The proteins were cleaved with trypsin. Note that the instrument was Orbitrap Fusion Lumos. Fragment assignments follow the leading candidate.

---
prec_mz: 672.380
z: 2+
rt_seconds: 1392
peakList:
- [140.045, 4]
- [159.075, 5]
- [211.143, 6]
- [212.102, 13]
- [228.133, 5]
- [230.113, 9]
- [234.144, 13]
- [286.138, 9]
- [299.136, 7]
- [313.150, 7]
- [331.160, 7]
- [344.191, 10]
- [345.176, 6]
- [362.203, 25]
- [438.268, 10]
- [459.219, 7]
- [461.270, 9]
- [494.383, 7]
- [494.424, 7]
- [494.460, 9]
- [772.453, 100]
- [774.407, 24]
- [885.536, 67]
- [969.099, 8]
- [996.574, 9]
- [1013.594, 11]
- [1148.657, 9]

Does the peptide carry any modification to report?
No, none to report.

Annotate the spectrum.
234.144 (y2 +SK); 362.203 (y3 +Q); 461.270 (y4 +V); 772.453 (y7 +TPL); 885.536 (y8 +L); 1013.594 (y9 +Q); 159.075 (b2 +AS); 230.113 (b3 +A); 331.160 (b4 +T); 459.219 (b5 +Q); 344.191 (y3-18); 345.176 (y3-17); 996.574 (y9-17); 212.102 (b3-18); 313.150 (b4-18); 211.143 (int. PL); 228.133 (int. VQ); 438.268 (int. PLVQ)

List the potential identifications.
ASATQLTPLVQSK
Confidence: 0.99

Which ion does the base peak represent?
At m/z 772.453 the ion is y7, which denotes the last 7 residues (TPLVQSK), charge 1+.